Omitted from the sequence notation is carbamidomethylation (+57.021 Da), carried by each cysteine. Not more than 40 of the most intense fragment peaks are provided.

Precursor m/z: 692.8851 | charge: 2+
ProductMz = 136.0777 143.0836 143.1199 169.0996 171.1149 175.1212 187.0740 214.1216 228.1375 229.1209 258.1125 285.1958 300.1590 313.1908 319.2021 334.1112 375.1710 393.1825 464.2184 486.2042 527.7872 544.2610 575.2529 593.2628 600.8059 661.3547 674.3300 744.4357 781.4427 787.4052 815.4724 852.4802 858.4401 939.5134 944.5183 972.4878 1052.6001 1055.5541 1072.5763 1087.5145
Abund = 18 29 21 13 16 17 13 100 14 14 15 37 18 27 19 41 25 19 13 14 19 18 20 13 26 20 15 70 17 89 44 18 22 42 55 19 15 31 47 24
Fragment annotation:
ion	m/z
b3	214.1216
y7	744.4357
y9	944.5183
y10	1072.5763
y8	815.4724
a4	285.1958
y10-NH3	1055.5541
b2	143.0836
b4	313.1908
y10-H2O++	527.7872
y3	319.2021
Peptide call: AAAVQEAPQTVATK, probability 0.99
Mods: none | Elemental formula: C59H101N17O21 | Calculated mass: 1383.7358 Da | Precursor error: +14.3 ppm | Intensity explained: 43% | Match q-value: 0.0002 | Protein match: N-acetylmuramoyl-L-alanine amidase (RAK27_05010, A0AAW9JZD9) | Organism: Carnobacterium maltaromaticum | Order not fixed by the main ion series: P8-V11, A12-K14
Further peaks fit a co-eluting peptide: GEM(ox)ISAAIQHQGK (2+, m/z 693.36): b2 187.0740, b3 334.1112, y7 781.4427, y8 852.4802, y9 939.5134, y10 1052.6001

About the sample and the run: Sample conditions: material: bacterial cells; medium: meat simulation medium; time: exponential growth phase. Proteolytic enzyme: trypsin. Instrument used: Q Exactive HF-X. Fragmentation used: HCD.